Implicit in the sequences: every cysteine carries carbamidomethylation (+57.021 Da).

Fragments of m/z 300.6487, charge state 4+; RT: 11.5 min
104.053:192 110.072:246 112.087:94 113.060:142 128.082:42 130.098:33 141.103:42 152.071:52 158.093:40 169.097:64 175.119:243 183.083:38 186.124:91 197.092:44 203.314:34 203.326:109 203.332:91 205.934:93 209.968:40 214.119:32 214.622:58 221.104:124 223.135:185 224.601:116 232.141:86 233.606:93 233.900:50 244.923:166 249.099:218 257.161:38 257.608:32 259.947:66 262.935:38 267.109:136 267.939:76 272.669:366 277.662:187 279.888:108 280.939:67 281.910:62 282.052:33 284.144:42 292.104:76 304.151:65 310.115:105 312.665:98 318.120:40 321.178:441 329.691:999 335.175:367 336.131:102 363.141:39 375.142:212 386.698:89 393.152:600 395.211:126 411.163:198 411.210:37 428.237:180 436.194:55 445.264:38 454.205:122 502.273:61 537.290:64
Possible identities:
* EHSGMNVNRR (prob. 99%)
Modified residues: none | Error: +2.6 ppm | Cleavages seen: 6 of 9 | Stretches of unproven order: E1-H2, S3-G4, N8-R9
Fragment assignments:
* 104.053 = M immonium
* 110.072 = H immonium
* 112.087 = R-NH3 immonium
* 158.093 = y1-NH3
* 175.119 = y1
* 186.124 = int. NV-CO
* 214.119 = int. NV
* 214.622 = y3-NH3++
* 223.135 = y3++
* 249.099 = b2-H2O
* 267.109 = b2
* 272.669 = y4++
* 321.178 = y5-NH3++
* 329.691 = y5++
* 336.131 = b3-H2O
* 386.698 = y6-NH3++
* 393.152 = b4-H2O
* 395.211 = y6++
* 411.163 = b4
* 428.237 = y3-NH3
* 445.264 = y3

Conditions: This one is from Homo sapiens. Conditions of this sample: strain: U2OS; material: cells; method: Q Exactive HF; fraction: F1. Peptides were generated by digestion with trypsin. Fragment ions were generated by HCD.